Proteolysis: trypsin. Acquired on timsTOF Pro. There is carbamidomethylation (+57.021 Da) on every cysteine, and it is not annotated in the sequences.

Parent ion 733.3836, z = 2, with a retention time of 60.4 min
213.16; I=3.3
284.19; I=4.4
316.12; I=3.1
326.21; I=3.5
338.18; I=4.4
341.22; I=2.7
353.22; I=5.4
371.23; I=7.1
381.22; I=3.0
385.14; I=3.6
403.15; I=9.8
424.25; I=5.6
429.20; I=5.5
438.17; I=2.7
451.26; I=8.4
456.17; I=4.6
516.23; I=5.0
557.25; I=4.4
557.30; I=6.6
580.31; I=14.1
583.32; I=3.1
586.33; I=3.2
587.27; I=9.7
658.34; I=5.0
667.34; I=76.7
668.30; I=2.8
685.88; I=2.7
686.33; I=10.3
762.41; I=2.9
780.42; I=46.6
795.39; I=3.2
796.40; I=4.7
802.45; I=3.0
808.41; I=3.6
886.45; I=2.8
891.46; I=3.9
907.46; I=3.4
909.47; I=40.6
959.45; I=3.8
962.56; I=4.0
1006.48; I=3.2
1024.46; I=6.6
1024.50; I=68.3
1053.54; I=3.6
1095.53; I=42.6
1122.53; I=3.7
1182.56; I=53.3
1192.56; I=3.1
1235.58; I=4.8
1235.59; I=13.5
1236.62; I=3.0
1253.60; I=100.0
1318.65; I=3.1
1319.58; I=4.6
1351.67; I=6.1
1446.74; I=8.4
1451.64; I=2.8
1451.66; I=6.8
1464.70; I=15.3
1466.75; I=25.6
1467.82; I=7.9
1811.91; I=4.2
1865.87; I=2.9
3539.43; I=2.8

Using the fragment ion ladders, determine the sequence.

The uncharged mass of the precursor at m/z 733.3836 (2+) is 1464.753 Da.

y-ion series, C-terminus onward, starting at 19.018 (water plus a proton):
y2 338.18: +319.16 = a gap, perhaps R + Y
y3 451.26: +113.08 = L/I
y4 580.31: +129.05 = E
y5 667.34: +87.03 = S
y6 780.42: +113.08 = L/I
y7 909.47: +129.05 = E
y8 1024.50: +115.03 = D
y9 1095.53: +71.03 = A
y10 1182.56: +87.03 = S
y11 1253.60: +71.04 = A
Spacing between the final y ion and MH+: 212.16 = a gap, perhaps L/I + V

b series, N-terminal residue first, counted from a proton (1.007):
b2 213.16: +212.15 = a gap, perhaps L/I + V
b3 284.19: +71.03 = A
b4 371.23: +87.04 = S
b? 557.30: +186.07 = a gap, perhaps W, or A + D, or E + G
b? 686.33: +129.03 = E
b? 886.45: +200.12 = a gap, perhaps L/I + S, or T + V

Combined: {212.15}ASADELSEL{319.16}. These steps give only the mass of each gap. I and L are not distinguished.

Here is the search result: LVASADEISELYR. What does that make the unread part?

212.15 Da is LV, whose residues add up to 212.152.
319.16 Da is YR, whose residues add up to 319.164.
The peptide's calculated mass is 1464.746 Da.

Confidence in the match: 0.99
Peak identities: 213.16 is b2; 284.19 is b3; 316.12 is internal-ADE; 338.18 is y2; 353.22 is b4-H2O; 371.23 is b4; 403.15 is internal-SADE; 424.25 is b5-H2O; 429.20 is internal-ADEI; 451.26 is y3; 557.30 is b6; 580.31 is y4; 658.34 is a7; 667.34 is y5; 686.33 is b7; 762.41 is y6-H2O; 780.42 is y6; 886.45 is b9; 891.46 is y7-H2O; 909.47 is y7; 1006.48 is y8-H2O; 1024.50 is y8; 1095.53 is y9; 1182.56 is y10; 1235.59 is y11-H2O; 1253.60 is y11